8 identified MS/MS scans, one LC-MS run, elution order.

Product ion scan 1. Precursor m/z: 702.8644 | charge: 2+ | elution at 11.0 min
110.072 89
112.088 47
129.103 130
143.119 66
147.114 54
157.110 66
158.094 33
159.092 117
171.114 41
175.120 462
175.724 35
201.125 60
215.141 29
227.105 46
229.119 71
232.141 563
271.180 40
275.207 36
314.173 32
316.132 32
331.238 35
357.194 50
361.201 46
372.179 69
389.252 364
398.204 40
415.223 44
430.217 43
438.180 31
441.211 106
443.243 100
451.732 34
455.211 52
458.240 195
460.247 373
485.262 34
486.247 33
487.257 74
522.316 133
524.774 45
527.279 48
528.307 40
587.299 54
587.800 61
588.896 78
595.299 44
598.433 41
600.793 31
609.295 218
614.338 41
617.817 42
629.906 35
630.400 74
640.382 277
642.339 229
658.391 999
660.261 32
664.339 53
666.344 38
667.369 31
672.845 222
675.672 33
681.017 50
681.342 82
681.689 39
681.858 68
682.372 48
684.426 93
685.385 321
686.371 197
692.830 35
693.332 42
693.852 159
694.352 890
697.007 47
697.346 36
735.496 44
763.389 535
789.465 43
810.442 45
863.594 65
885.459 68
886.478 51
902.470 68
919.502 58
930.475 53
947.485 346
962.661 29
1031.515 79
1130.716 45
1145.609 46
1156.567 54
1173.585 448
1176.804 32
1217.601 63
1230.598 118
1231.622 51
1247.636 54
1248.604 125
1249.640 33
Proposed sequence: AVWERPAHPEGR - 99%
Explained intensity: 53%
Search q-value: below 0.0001
Explained peaks: 110.07 (H immonium), 112.09 (R-NH3 immonium), 143.12 (a2), 157.11 (y1-H2O), 158.09 (y1-NH3), 159.09 (W immonium), 171.11 (b2), 175.12 (y1), 227.11 (PE internal), 232.14 (y2), 316.13 (WE internal), 357.19 (b3), 361.20 (b6-H2O(2+)), 441.21 (y4-NH3), 451.73 (y8-NH3(2+)), 458.24 (y4), 460.25 (y8(2+)), 524.77 (y9(2+)), 587.30 (b10(2+)), 587.80 (b10(2+) M+1), 595.30 (y5), 609.30 (y10-NH3(2+)), 617.82 (y10(2+)), 642.34 (b5), 666.34 (y6), 693.85 (precursor-H2O(2+)), 694.35 (precursor-NH3(2+)), 763.39 (y7), 810.44 (b7), 902.47 (y8-NH3), 919.50 (y8), 930.48 (b8-NH3), 947.49 (b8), 1031.52 (y9-NH3), 1156.57 (b10-NH3), 1173.59 (b10), 1217.60 (y10-NH3), 1230.60 (b11)

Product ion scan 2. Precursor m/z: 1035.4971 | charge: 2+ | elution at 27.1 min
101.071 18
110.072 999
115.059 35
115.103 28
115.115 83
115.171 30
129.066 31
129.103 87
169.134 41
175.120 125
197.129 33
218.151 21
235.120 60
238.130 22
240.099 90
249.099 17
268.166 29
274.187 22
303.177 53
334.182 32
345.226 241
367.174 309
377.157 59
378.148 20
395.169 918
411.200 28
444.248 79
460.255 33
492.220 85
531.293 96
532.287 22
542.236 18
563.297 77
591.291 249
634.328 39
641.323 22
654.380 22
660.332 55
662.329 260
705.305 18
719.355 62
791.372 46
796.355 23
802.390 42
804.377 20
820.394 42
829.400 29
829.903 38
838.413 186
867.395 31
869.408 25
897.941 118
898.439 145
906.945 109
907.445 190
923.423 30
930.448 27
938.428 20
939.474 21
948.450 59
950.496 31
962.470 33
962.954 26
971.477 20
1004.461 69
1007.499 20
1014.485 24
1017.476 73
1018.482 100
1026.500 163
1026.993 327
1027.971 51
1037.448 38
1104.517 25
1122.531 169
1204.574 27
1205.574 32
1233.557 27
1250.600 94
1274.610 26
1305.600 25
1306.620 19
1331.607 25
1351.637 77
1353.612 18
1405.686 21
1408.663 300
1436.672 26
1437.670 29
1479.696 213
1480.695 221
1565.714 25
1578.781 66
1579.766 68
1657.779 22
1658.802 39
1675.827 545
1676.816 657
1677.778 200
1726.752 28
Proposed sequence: (+42.01)-SQHPVAGTQSPFMEADAVR - 99%
Explained intensity: 76%
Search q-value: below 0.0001
Explained peaks: 101.07 (Q immonium), 110.07 (H immonium), 129.07 (AG internal), 169.13 (PV-CO internal), 175.12 (y1), 197.13 (PV internal), 235.12 (HP internal), 240.10 (b2-H2O), 268.17 (PVA internal), 274.19 (y2), 345.23 (y3), 367.17 (a3), 377.16 (b3-H2O), 378.15 (b3-NH3), 395.17 (b3), 460.26 (y4), 492.22 (b4), 531.29 (y5), 563.30 (a5), 591.29 (b5), 660.33 (y6), 662.33 (b6), 719.36 (b7), 791.37 (y7), 802.39 (b8-H2O), 820.39 (b8), 829.40 (y16-H2O(2+)), 829.90 (y16-NH3(2+)), 838.41 (y16(2+)), 897.94 (y17-H2O(2+)), 898.44 (y17-NH3(2+)), 906.95 (y17(2+)), 907.45 (y17(2+) M+1), 930.45 (b9-H2O), 938.43 (y8), 948.45 (b9), 962.47 (y18-NH3(2+)), 1017.48 (b10-H2O), 1018.48 (y9-NH3), 1026.50 (precursor-H2O(2+)), 1026.99 (precursor-NH3(2+)), 1104.52 (y10-H2O), 1122.53 (y10), 1233.56 (y11-NH3), 1250.60 (y11), 1351.64 (y12), 1408.66 (y13), 1479.70 (y14), 1480.70 (y14 M+1), 1578.78 (y15), 1657.78 (y16-H2O), 1658.80 (y16-NH3), 1675.83 (y16)

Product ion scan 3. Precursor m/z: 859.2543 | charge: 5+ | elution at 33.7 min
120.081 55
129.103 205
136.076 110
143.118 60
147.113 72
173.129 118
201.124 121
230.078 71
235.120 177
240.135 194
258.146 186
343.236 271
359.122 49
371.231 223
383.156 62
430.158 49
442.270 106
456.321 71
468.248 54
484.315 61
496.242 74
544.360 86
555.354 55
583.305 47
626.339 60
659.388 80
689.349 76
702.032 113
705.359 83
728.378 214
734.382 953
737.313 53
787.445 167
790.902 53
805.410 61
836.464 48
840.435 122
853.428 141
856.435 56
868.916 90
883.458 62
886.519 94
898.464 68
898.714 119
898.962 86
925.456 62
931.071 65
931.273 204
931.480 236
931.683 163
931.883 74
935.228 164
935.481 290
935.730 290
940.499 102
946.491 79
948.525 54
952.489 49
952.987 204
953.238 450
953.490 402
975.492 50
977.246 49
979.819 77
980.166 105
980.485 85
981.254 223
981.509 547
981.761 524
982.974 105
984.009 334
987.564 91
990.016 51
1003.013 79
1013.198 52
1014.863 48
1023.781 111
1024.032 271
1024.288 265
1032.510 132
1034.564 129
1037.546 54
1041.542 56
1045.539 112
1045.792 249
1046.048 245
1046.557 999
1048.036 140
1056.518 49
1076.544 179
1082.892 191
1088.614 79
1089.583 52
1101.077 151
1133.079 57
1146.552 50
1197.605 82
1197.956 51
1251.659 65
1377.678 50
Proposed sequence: LSGILAFSEKPLVSSDFKGDPHSSIVEAEYTTVQDGRLAK - 99%
Explained intensity: 41%
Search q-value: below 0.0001
Explained peaks: 120.08 (F immonium), 129.10 (y1-H2O), 136.08 (Y immonium), 147.11 (y1), 173.13 (a2), 201.12 (b2), 240.14 (b3-H2O), 258.15 (b3), 343.24 (a4), 371.23 (b4), 456.32 (a5), 484.32 (b5), 544.36 (y5), 555.35 (b6), 626.34 (y11(2+)), 659.39 (y6), 702.03 (y19(3+)), 734.38 (y20(3+)), 787.45 (y7), 790.90 (y14(2+)), 840.44 (y15(2+)), 883.46 (y24(3+)), 886.52 (y8), 931.48 (y17-H2O(2+)), 940.50 (y17(2+)), 975.49 (y18-NH3(2+)), 979.82 (y27(3+)), 984.01 (y18(2+)), 987.56 (y9), 1037.55 (b20-H2O(2+)), 1046.56 (b20(2+)), 1082.89 (y30(3+)), 1088.61 (y10), 1101.08 (y20(2+)), 1197.61 (y33(3+))

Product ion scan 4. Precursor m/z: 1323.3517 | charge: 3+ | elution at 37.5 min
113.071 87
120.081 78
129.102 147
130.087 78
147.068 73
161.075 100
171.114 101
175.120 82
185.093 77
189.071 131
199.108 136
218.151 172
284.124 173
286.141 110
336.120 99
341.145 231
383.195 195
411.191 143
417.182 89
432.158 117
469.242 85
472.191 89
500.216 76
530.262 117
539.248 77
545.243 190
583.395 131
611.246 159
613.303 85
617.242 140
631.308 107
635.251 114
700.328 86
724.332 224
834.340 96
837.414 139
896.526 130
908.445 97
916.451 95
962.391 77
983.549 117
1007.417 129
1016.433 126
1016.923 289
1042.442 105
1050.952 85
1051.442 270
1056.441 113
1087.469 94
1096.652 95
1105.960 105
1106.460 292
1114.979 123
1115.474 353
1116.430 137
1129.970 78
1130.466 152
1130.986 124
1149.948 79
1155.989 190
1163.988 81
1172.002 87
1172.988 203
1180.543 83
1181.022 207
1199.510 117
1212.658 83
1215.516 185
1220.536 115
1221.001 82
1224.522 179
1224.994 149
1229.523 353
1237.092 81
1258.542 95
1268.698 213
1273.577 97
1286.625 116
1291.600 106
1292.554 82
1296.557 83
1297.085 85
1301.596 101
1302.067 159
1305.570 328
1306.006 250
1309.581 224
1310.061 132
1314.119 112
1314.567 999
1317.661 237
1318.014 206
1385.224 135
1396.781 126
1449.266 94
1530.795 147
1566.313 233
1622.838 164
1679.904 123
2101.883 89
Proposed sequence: YGDFQIIAYENELHDETHIALVKGDISPSEPVLVR - 90%
Explained intensity: 20%
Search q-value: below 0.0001
Explained peaks: 120.08 (F immonium), 175.12 (y1), 336.12 (b3), 583.40 (y5), 611.25 (b5), 724.33 (b6), 837.41 (b7), 896.53 (y8), 908.45 (b8), 983.55 (y9), 1096.65 (y10), 1180.54 (b20(2+)), 1237.09 (b21(2+)), 1268.70 (y12), 1286.63 (b22(2+)), 1317.66 (precursor-NH3(3+)), 1396.78 (y13), 1449.27 (y26(2+)), 1530.80 (y27(2+)), 1566.31 (y28(2+)), 1622.84 (y29(2+))

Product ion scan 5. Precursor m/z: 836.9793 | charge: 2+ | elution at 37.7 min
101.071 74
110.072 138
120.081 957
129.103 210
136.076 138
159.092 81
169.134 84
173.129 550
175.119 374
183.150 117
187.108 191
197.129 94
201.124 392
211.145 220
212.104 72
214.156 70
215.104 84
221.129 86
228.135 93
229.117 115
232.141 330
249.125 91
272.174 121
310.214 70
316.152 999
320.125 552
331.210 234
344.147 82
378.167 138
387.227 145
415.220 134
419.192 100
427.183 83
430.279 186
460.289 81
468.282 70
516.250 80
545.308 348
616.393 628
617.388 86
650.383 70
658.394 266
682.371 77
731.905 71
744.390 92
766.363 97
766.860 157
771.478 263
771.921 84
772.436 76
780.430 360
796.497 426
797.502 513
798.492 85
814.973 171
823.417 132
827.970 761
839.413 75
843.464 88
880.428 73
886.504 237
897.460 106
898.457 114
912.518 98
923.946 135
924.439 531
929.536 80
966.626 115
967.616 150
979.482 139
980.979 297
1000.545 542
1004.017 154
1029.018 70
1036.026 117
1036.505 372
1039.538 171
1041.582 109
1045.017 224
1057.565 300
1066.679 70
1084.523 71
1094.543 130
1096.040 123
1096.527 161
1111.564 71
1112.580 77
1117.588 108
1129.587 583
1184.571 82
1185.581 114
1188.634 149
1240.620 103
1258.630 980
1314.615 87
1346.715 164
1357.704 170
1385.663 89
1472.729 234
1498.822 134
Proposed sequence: LPVSAFEVVDRLTAR - 99%
Explained intensity: 25%
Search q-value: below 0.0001
Explained peaks: 120.08 (F immonium), 175.12 (y1), 183.15 (a2), 211.15 (b2), 310.21 (b3), 460.29 (y4), 468.28 (b5), 616.39 (y5), 682.37 (y12(2+)), 731.91 (y13(2+)), 744.39 (b7), 771.92 (y14-NH3(2+)), 780.43 (y14(2+)), 827.97 (precursor-H2O(2+)), 843.46 (b8), 912.52 (y8-NH3), 1039.54 (b10-H2O), 1041.58 (y9-NH3), 1057.57 (b10), 1188.63 (y10-NH3), 1346.72 (y12-NH3), 1498.82 (b14)
Likely interfering peptide: SLDVEENDLLDVVGR, 2+, precursor 836.93. Ions: 201.12 (b2), 232.14 (y2), 316.15 (b3), 331.21 (y3), 415.22 (b4), 430.28 (y4), 545.31 (y5), 658.39 (y6), 771.48 (y7), 886.50 (y8), 1000.55 (y9), 1129.59 (y10), 1258.63 (y11), 1357.70 (y12), 1472.73 (y13)

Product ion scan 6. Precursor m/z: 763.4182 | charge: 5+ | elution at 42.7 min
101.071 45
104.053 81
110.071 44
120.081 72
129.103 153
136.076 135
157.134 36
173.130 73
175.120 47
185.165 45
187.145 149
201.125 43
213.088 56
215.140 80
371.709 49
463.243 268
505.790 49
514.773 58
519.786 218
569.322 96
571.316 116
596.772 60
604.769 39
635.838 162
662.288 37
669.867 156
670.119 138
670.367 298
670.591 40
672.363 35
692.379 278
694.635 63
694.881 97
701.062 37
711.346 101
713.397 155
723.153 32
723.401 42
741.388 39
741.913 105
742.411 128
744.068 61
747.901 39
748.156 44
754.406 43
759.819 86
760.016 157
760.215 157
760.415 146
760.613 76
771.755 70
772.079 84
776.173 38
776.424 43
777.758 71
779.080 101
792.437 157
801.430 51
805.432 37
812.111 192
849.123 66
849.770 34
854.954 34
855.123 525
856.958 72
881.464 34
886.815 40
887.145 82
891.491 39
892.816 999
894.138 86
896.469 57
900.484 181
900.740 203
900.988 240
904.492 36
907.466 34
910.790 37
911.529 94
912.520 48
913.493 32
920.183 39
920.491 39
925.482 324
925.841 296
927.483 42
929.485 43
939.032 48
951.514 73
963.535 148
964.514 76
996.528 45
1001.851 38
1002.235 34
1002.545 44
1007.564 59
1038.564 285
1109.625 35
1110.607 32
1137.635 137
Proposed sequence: TLLRDNPDLVLEVLREHSETVLEIAQQGANQRR - 99%
Explained intensity: 65%
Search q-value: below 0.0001
Explained peaks: 101.07 (Q immonium), 110.07 (H immonium), 173.13 (TV-CO internal), 175.12 (y1), 187.15 (a2), 201.13 (TV internal), 213.09 (PD internal), 215.14 (b2), 463.24 (b8(2+)), 514.77 (y9(2+)), 519.79 (b9(2+)), 569.32 (b10(2+)), 571.32 (y10(2+)), 635.84 (y11(2+)), 692.38 (y12(2+)), 701.06 (b18(3+)), 713.40 (b6), 741.39 (y19(3+)), 741.91 (y13(2+)), 742.41 (y13(2+) M+1), 744.07 (b19(3+)), 759.82 (precursor-H2O(5+)), 760.02 (precursor-NH3(5+)), 760.22 (precursor-NH3(5+) M+1), 760.42 (precursor-NH3(5+) M+2), 760.61 (precursor-NH3(5+) M+3), 777.76 (b20(3+)), 779.08 (y20(3+)), 792.44 (y14(2+)), 812.11 (y21(3+)), 855.12 (y22(3+)), 856.96 (y15(2+)), 891.49 (b23(3+)), 892.82 (y23(3+)), 900.48 (y16(2+)), 900.99 (y16(2+) M+1), 907.47 (b8-H2O), 925.48 (b8), 925.84 (y24(3+)), 939.03 (b16(2+)), 963.54 (y25(3+)), 1007.56 (b17(2+)), 1038.56 (b9), 1137.64 (b10)

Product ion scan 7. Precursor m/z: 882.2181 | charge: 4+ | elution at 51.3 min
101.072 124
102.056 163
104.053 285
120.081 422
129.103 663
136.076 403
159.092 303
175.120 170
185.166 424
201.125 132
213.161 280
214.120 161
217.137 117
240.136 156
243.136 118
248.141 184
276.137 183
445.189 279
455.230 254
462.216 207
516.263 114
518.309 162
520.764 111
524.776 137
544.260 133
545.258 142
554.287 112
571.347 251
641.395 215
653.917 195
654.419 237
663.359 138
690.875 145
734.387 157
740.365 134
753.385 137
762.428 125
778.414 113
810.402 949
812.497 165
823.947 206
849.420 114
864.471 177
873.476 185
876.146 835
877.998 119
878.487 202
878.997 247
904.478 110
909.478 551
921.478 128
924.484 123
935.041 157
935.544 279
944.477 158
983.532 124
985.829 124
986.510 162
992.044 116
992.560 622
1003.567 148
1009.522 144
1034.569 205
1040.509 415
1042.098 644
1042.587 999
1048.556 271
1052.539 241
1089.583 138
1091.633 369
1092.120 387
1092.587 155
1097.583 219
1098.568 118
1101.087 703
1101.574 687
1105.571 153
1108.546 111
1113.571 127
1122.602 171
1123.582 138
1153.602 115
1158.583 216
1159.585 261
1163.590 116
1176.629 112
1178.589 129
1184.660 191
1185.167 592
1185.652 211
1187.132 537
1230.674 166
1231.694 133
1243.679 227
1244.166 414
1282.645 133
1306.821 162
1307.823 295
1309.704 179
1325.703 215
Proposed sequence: IVEKTPSIDNLDPFYREILEIMVGSDEFKK - 99%
Explained intensity: 37%
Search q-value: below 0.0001
Explained peaks: 102.06 (E immonium), 104.05 (M immonium), 120.08 (F immonium), 129.10 (y1-H2O), 136.08 (Y immonium), 185.17 (a2), 213.16 (b2), 455.23 (y8(2+)), 520.76 (y9(2+)), 571.35 (b5), 663.36 (b12(2+)), 734.39 (y18(3+)), 753.39 (y6), 810.40 (y7), 909.48 (y8), 924.48 (y23(3+)), 983.53 (b9), 985.83 (y25(3+)), 1009.52 (b17(2+)), 1040.51 (y9), 1052.54 (y17(2+)), 1097.58 (b10), 1101.09 (y18(2+)), 1122.60 (b19(2+)), 1153.60 (y10), 1158.58 (y19(2+)), 1178.59 (b20-NH3(2+)), 1187.13 (b20(2+)), 1243.68 (b21(2+)), 1282.65 (y11), 1325.70 (b12)

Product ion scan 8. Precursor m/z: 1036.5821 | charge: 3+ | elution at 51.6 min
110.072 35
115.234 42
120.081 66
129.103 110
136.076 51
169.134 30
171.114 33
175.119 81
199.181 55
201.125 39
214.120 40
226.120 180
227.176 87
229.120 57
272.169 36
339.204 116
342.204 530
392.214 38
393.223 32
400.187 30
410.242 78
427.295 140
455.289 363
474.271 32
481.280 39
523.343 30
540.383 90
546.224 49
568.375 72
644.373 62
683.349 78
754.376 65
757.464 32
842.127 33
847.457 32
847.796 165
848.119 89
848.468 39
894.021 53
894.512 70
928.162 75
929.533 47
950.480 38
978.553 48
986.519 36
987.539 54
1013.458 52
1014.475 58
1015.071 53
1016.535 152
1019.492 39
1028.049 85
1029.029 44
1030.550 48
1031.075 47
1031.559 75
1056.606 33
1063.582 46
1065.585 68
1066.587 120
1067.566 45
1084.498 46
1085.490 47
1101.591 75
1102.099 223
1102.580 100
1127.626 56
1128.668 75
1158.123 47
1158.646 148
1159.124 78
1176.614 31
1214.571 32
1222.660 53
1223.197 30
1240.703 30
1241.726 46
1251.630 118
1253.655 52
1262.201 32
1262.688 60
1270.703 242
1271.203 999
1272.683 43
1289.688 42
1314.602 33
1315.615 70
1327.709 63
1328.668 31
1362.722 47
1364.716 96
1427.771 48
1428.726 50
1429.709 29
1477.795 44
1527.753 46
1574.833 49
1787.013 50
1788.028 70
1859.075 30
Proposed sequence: LLDLLPQIAASDAPVLILGESGTGKELFAR - 90%
Explained intensity: 34%
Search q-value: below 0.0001
Explained peaks: 120.08 (F immonium), 175.12 (y1), 199.18 (a2), 227.18 (b2), 339.20 (LPQ internal), 342.20 (b3), 393.22 (y3), 410.24 (PQIA internal), 427.30 (a4), 455.29 (b4), 481.28 (PQIAA internal), 568.38 (b5), 894.02 (y17(2+)), 929.53 (y18(2+)), 978.55 (y9), 1030.55 (y20(2+)), 1065.59 (y10), 1101.59 (y22(2+)), 1158.12 (y23(2+)), 1176.61 (y11-H2O), 1251.63 (y12), 1262.20 (y25-NH3(2+)), 1270.70 (y25(2+)), 1364.72 (y13), 1477.80 (y14), 1787.01 (y17), 1788.03 (y17 M+1)
Likely interfering peptide: AVDNVM(+15.99)GEIAEAVIGLDALR, 2+, precursor 1036.55. Ions: 171.11 (b2), 400.19 (b4), 474.27 (y4), 644.37 (y6), 757.46 (y7), 1056.61 (y10)

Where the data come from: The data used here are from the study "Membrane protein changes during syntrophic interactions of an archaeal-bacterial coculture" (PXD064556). The study covers Nitratidesulfovibrio vulgaris str. Hildenborough and Methanococcus maripaludis S2. Conditions of this sample: material: whole cells; medium: CCMA medium, anaerobic, 37 °C; time: stationary phase. Cleavage enzyme: trypsin. Data were collected with HCD fragmentation on Orbitrap Exploris 480.